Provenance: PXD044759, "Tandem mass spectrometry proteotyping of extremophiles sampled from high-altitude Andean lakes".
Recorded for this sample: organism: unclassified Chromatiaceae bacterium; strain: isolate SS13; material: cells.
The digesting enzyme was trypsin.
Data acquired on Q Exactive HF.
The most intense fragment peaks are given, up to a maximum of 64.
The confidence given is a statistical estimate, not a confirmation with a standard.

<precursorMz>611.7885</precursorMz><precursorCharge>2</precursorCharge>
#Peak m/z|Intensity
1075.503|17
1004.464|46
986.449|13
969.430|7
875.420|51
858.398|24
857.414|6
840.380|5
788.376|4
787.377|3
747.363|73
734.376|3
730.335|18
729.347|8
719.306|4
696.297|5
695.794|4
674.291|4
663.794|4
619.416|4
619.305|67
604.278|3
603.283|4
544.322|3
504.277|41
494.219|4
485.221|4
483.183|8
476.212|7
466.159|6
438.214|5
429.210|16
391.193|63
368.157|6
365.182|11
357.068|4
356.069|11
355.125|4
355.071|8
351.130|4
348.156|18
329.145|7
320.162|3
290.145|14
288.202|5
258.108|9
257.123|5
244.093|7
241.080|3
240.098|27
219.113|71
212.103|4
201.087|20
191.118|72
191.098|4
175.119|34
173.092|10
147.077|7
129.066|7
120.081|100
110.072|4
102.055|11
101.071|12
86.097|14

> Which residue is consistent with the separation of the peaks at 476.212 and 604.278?
The spacing of 128.066 matches glutamine (Q), whose residue mass is 128.059.

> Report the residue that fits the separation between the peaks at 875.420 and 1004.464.
gap=129.044; residue=glutamate (E); residue mass=129.043

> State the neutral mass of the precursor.
Take the m/z, subtract 1.00728, multiply what remains by 2, and you get 1221.562 Da.

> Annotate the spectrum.
86.097 = immonium L/I; 101.071 = immonium Q; 102.055 = immonium E; 120.081 = immonium F; 173.092 = internal-AE-CO; 175.119 = y1; 191.118 = a2; 201.087 = internal-AE; 219.113 = b2; 240.098 = internal-EQ-H2O; 244.093 = internal-QD; 257.123 = internal-QQ; 258.108 = internal-EQ; 290.145 = y2; 320.162 = a3; 329.145 = internal-AEQ; 348.156 = b3; 365.182 = y6-H2O++; 391.193 = y3; 429.210 = y7-H2O++; 438.214 = y7++; 476.212 = b4; 494.219 = y8-NH3++; 504.277 = y4; 604.278 = b5; 619.305 = y5; 719.306 = b6; 729.347 = y6-H2O; 730.335 = y6-NH3; 747.363 = y6; 857.414 = y7-H2O; 858.398 = y7-NH3; 875.420 = y7; 986.449 = y8-H2O; 1004.464 = y8; 1075.503 = y9

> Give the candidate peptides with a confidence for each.
FAEQQDITDR [99%]

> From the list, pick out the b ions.
b2, b3, b4, b5 and b6.

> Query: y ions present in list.
y1, y2, y3, y4, y5, y6, y7, y8 and y9.